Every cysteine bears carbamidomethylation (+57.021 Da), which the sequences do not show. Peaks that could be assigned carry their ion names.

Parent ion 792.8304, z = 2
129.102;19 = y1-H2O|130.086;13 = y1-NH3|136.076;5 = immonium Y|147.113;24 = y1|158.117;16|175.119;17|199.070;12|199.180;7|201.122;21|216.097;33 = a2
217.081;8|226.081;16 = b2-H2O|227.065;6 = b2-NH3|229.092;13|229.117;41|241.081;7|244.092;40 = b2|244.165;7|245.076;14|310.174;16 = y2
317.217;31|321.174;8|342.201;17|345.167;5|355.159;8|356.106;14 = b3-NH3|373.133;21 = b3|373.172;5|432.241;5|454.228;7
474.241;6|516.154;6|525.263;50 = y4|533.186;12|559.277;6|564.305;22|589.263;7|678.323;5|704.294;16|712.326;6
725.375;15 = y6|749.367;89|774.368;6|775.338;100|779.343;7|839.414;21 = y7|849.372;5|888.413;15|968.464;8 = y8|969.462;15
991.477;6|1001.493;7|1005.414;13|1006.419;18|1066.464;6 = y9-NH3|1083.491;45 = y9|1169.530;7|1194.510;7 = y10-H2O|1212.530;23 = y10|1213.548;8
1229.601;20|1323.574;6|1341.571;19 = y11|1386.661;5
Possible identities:
- NEEEN[+0.9840]ENSISQYK, probability 0.95
- NEEENEN[+0.9840]SISQYK, probability 0.05
The peaks do not settle the modification site.
PTMs: deamidation on N5; Formula: C64H97N17O30; Precursor error: -7.9 ppm; Protein match: Small ribosomal subunit protein mS35 (MRPS35, P82673); Residues: 301-313; Species: Homo sapiens; Neutral mass: 1583.646 Da

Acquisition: Species sampled: Homo sapiens. Experimental condition: run type: fraction series; strain: HEK293; material: cells; dose: 250 µg peptide; fraction: 01. Proteins were subjected to digestion with trypsin. Fragmentation used: HCD.